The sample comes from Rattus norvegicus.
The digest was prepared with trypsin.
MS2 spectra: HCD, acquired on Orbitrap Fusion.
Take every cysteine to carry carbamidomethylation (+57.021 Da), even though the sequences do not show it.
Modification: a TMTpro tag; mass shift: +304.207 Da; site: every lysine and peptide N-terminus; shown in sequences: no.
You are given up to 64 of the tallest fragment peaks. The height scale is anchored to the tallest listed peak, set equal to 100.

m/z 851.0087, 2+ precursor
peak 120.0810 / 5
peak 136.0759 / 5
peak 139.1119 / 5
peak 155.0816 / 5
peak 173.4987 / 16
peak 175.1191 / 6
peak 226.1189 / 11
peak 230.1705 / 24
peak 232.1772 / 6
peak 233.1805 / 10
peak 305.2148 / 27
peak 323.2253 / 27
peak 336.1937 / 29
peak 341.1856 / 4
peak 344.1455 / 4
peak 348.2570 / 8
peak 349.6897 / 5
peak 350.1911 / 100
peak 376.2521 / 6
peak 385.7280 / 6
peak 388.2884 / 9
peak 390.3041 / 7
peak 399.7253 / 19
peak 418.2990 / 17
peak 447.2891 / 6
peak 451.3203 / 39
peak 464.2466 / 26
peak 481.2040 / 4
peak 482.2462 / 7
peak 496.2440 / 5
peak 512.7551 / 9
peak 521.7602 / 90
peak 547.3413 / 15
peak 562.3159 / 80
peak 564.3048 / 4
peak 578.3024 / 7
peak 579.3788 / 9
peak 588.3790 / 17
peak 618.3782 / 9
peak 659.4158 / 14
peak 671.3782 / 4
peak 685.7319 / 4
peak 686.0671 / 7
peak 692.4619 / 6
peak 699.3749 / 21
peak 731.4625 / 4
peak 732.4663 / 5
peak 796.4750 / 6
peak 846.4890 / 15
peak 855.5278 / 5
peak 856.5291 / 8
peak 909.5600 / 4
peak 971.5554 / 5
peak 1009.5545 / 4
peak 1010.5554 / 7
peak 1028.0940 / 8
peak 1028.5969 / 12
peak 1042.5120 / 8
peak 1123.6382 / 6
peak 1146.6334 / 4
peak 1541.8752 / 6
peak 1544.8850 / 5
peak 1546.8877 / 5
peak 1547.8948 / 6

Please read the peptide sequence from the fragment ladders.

The precursor at m/z 851.0087, charge 2+, has a neutral mass of 1700.003 Da.

Stepping through the y ions from the C-terminus, beginning from water plus a proton (19.018):
y1 451.3203: +432.3025 = K(+304.21)
y2 579.3788: +128.0585 = Q
y3 692.4619: +113.0831 = L/I
y4 855.5278: +163.0659 = Y
Subtracting the last y ion from MH+: 845.48 = an unassigned stretch

b series, N-terminal end first, starting from the mass of a proton (1.007):
b1 418.2990: +417.2917 = L/I with the terminal +304.21
b2 547.3413: +129.0423 = E
b3 618.3782: +71.0369 = A
b4 731.4625: +113.0843 = L/I
b5 846.4890: +115.0265 = D
b6 1009.5545: +163.0655 = Y
MH+ minus water minus the last b ion: 673.45 = an unassigned stretch

Sequence matched: LEALDYLQK (theoretical mass 1700.001 Da). Telling L from I takes more than these masses.

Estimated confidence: 99%
Fragment matches: y1 = 451.3203, y2 = 579.3788, y3 = 692.4619, y4 = 855.5278, b1 = 418.2990, b2 = 547.3413, b3 = 618.3782, b4 = 731.4625, b5 = 846.4890, b6 = 1009.5545, a1 = 390.3041, imm(Y) = 136.0759, tag ion = 305.2148